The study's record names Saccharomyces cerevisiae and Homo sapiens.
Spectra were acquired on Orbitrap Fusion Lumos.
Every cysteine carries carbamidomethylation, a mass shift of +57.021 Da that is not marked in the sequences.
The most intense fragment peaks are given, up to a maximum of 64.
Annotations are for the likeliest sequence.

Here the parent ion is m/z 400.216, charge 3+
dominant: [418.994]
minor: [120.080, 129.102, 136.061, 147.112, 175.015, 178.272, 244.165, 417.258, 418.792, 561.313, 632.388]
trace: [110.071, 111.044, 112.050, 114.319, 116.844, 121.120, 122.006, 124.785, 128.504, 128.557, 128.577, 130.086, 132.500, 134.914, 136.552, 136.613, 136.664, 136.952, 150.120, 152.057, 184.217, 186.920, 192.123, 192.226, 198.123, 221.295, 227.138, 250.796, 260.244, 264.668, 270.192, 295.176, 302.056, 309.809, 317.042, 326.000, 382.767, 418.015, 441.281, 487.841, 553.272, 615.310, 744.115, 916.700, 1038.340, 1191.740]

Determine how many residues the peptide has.
A total of 10 residues.

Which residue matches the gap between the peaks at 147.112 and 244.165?
The step is 97.053; proline (P) has residue mass 97.053 and matches it.

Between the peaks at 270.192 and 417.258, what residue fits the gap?
A residue mass of 147.068, that of phenylalanine (F), matches the observed gap of 147.066.

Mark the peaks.
147.112 → y1 +K
244.165 → y2 +P
270.192 → b2 +RI
417.258 → b3 +F
561.313 → b5 +SG
129.102 → y1-18
130.086 → y1-17
227.138 → y2-17
441.281 → y4-98
120.080 → F immonium

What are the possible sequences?
1. RIFSGVKS(ph)PK	firm

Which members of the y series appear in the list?
y1 and y2.